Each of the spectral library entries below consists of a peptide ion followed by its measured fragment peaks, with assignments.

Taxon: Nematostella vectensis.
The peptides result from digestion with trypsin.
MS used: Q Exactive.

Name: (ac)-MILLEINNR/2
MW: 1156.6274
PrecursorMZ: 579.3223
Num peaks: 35
102.0552 182 Imm-E
103.2204 102
110.0712 243
113.9302 96
120.0807 270
136.0752 252
136.9740 118
158.0919 174 y1-NH3
159.5724 97
160.8041 95
174.0572 98 b1
175.1182 307 y1
187.6233 89
199.1797 332
202.1070 155
207.1556 103
223.8867 86
230.1693 345
249.7583 101
256.1488 115
287.1413 999 b2
302.9206 96
376.2749 119
386.1767 198 y3-NH3
400.2252 205 b3
458.6375 100
492.7687 114
516.2870 410 y4
531.7593 96
561.3169 140
645.3292 712 y5
733.1713 109
749.7561 123
758.4129 674 y6
871.4956 525 y7
Chance of being right: 99%

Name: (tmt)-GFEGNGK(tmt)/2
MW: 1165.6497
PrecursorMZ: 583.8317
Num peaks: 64
100.1032 26
110.0712 95
112.0867 26
116.0704 23
120.0806 33 Imm-F
136.0752 32
143.0811 31
156.0762 29
158.1354 80
171.0749 60
173.0552 31
175.1185 86
175.1553 22
176.1591 140
188.1591 113
229.1664 24
230.1694 999 cleaved tag
248.1804 44
259.1962 26 a1
273.2115 22
287.1906 105 b1
299.0972 20
343.2527 23
365.2368 29
376.2744 265 y1
393.2329 53
406.2641 45 a2
413.2519 34
415.2856 36 y2-H2O
433.2964 81 y2
434.2597 44 b2
473.3276 66
505.7632 20
536.3082 44
547.3382 30 y3
552.3460 85
562.3383 22
563.3030 57 b3
570.3801 132
604.3589 86 y4
608.2629 26
665.3451 28
733.4000 39 y5
735.3680 39
737.3030 29
765.3576 49
792.3777 56
796.4487 68
810.3986 49
839.4039 20
851.3901 38
881.4713 32
937.4906 25
938.4935 114
980.4979 20
984.6591 50
991.5007 23
992.5043 127
995.5256 23
1008.5229 34
1009.5298 487
1012.5421 20
1022.5056 32
1149.6455 49
Chance of being right: 99%

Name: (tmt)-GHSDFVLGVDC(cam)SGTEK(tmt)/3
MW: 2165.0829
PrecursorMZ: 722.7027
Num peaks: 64
110.0711 26 Imm-H
116.0703 44
120.0805 140 Imm-F
133.0425 62 Imm-C(cam)
133.0602 54
140.0465 85
157.0965 34 GV internal
168.0648 28
171.1121 30 LG internal
175.1182 37
176.1588 32
219.1481 21
230.1692 225 cleaved tag
232.1394 110
248.0685 30 C(cam)S internal
248.1798 25
270.1795 23 VLG internal
272.0865 27
272.1226 28 GVD internal
276.0635 41 DC(cam) internal
307.1039 25
343.2521 20
366.7063 22 y5-H2O²⁺
376.2741 266 y1
378.1877 19 b5-H2O²⁺
385.2068 38 LGVD internal
386.6897 34
487.3060 22 y2-H2O
505.3161 169 y2
511.2798 37 b3
606.3638 106 y3
608.2952 53 b4-H2O
625.3039 41
626.3065 848 b4
645.3741 38 y4-H2O
663.3845 268 y4
665.2972 31
727.3694 38
732.4056 39 y5-H2O
745.3801 441 a5
750.4160 224 y5
773.3746 999 b5
779.4207 33
826.4373 64
844.4479 406 a6
854.4319 35 b6-H2O
872.4428 541 b6
910.4456 145 y6
957.5300 34 a7
985.5274 146 b7
1007.4617 39 y7-H2O
1025.4722 190 y7
1042.5476 252 b8
1124.5406 25 y8
1141.6160 29 b9
1163.5481 20 y9-H2O
1181.5625 90 y9
1212.5792 27
1256.6403 43 b10
1286.5808 19
1294.6439 23 y10
1379.8260 35
1443.7079 112
1443.8254 63
Chance of being right: 99%

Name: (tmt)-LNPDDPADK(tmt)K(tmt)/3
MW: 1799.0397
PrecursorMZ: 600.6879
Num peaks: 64
102.0550 51
110.0712 187
112.0868 35
116.0162 32
133.0426 135
136.0752 35
158.0919 43
158.1355 66
175.1183 228
176.1590 130
188.1589 68
230.1694 518 cleaved tag
232.1396 49
246.1261 31
315.2582 90 a1
343.2528 162 b1
344.2120 26
358.2271 34
366.7677 25
369.1980 60
376.2746 67 y1
383.2022 30
429.3006 34 a2
457.2957 201 b2
472.2929 42
489.2680 35
504.2421 30
508.3255 88
532.2600 32
572.3567 28
575.4031 48
576.4026 84
598.3309 57
619.2919 79
626.3256 72
669.3738 96 b4
725.3948 30
733.5308 341 y2
734.3471 25
752.3560 50
784.4009 375 b5
800.4880 28
821.4597 88
841.4955 28
858.5212 80
859.5182 192
912.3858 34
1016.6469 999 y5
1041.4552 51
1041.5775 41
1042.4521 129
1042.5758 90
1067.5178 37 b8
1101.5165 30
1131.6727 90 y6
1186.6245 27
1199.5826 405
1272.3312 35
1301.6134 26
1343.7517 104 y8
1457.7941 56 y9
1485.7833 33
1624.8932 40
1642.9133 243
Chance of being right: 99%